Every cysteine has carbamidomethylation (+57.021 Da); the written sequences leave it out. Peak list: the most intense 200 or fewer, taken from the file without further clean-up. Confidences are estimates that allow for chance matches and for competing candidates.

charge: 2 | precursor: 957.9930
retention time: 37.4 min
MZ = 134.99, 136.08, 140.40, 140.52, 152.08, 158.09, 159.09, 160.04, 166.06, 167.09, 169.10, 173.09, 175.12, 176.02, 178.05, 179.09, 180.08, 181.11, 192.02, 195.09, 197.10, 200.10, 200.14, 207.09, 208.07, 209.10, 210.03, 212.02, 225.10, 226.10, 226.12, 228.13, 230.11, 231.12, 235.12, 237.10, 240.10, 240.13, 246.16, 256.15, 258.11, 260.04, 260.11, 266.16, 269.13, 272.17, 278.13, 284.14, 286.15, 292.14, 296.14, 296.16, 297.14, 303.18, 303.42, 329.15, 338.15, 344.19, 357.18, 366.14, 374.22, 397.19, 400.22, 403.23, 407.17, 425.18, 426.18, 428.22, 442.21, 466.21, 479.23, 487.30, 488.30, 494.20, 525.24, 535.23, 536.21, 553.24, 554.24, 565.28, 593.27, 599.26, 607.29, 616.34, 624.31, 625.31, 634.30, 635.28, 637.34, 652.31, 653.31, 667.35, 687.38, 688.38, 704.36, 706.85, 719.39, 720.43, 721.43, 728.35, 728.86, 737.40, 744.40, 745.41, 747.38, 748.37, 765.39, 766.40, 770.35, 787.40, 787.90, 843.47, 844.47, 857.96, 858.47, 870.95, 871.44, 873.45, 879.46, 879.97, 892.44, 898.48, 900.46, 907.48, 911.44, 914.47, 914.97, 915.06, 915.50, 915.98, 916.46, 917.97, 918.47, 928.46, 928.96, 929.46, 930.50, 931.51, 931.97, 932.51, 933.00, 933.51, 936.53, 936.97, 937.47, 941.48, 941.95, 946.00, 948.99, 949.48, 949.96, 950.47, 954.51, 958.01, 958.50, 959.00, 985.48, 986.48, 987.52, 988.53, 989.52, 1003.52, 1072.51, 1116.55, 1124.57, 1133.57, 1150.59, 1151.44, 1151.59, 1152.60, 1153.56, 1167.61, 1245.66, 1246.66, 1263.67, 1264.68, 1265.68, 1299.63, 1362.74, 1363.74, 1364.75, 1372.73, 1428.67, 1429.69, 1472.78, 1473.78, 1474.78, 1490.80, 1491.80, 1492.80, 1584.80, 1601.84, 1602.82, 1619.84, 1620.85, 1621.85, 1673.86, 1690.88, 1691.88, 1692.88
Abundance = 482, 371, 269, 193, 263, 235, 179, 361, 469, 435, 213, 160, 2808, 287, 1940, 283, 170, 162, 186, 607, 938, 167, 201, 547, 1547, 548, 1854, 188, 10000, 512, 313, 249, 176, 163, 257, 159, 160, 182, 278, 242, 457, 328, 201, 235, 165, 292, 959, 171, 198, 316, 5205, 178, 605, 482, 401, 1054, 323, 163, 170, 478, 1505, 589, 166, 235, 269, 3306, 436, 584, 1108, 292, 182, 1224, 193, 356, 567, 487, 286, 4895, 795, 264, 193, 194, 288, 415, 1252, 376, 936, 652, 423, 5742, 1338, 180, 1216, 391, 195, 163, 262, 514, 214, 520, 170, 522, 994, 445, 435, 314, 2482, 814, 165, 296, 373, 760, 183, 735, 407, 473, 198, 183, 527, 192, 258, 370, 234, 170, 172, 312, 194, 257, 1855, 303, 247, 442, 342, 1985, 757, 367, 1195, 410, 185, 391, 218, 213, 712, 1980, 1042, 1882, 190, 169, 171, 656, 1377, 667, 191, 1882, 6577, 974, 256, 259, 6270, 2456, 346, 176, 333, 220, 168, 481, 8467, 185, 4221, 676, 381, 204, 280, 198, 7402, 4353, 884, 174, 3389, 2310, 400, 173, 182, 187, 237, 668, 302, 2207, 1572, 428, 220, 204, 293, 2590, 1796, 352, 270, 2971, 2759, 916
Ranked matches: {"SHAEQVIYGSVQEIAQR": "99%"}
Modified residues: none
Theoretical neutral mass: 1913.9595 Da
Error: +6.2 ppm
Intensity explained: 72%
Backbone bonds with an ion: 16 of 16
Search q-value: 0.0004
Taxon: Candidatus Nitrospira
Precursor neutral mass: 1913.971 Da
Labelled peaks: 225.10 b2, 1150.59 y10, 1263.67 y11, 987.52 y9, 652.31 b6, 296.14 b3, 553.24 b5, 1264.68 y11 isotope, 1151.59 y10 isotope, 1362.74 y12, 425.18 b4, 1690.88 y15, 175.12 y1, 1691.88 y15 isotope, 1619.84 y14, 765.39 b7, 988.53 y9 isotope, 1363.74 y12 isotope, 1490.80 y13, 928.46 b8, 1620.85 y14 isotope, 1491.80 y13 isotope, 374.22 y3, 653.31 b6 isotope, 624.31 a6, 487.30 y4, 930.50 y8, 329.15 internal AEQ, 744.40 y6, 278.13 b3-H2O, 197.10 a2, 634.30 b6-H2O, 1692.88 y15 2nd isotope, 1265.68 y11 2nd isotope, 766.40 b7 isotope, 554.24 b5 isotope, 843.47 y7, 1152.60 y10 2nd isotope, 1473.78 y13-NH3, 949.48 p-NH3 2+, 635.28 b6-NH3, 297.14 b3 isotope, 397.19 a4, 428.22 internal AEQV, 525.24 a5, 209.10 internal HA, 207.09 b2-H2O, 737.40 y13-NH3 2+, 226.10 b2 isotope, 535.23 b5-H2O, 303.18 y2, 1133.57 y10-NH3, 258.11 internal EQ, 745.41 y6 isotope, 426.18 b4 isotope, 747.38 b7-H2O, 1492.80 y13 2nd isotope, 616.34 y5, 931.51 y8 isotope, 1364.75 y12 2nd isotope, 932.51 y8 2nd isotope, 1153.56 b11-H2O, 625.31 a6 isotope, 136.08 imm Y, 929.46 b8 isotope, 1621.85 y14 2nd isotope, 989.52 y9 2nd isotope, 1072.51 b10, 338.15 internal HAE, 914.47 y16 2+, 1474.78 y13-NH3 isotope, 1602.82 y14-NH3, 466.21 internal HAEQ, 536.21 b5-NH3, 1245.66 y11-H2O, 1673.86 y15-NH3, 407.17 b4-H2O, 986.48 b9 isotope, 985.48 b9, 228.13 internal QV, 1472.78 y13-H2O, 158.09 y1-NH3, 900.46 a8, 933.51 y8 3rd isotope, 1601.84 y14-H2O, 200.14 internal QV-CO, 286.15 y2-NH3, 1246.66 y11-H2O isotope, 914.97 y16 2+ isotope, 488.30 y4 isotope, 844.47 y7 isotope, 1428.67 b13, 230.11 internal EQ-CO, 1299.63 b12, 911.44 b8-NH3, 948.99 p-H2O 2+, 357.18 internal EQV, 200.10 internal AQ, 181.11 internal HA-CO, 240.10 internal EQ-H2O

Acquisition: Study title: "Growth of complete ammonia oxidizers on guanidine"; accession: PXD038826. Biological source: Candidatus Nitrospira inopinata. The peptides come from proteins digested with trypsin. Peptides were fragmented with HCD and the spectra were recorded on Q Exactive HF.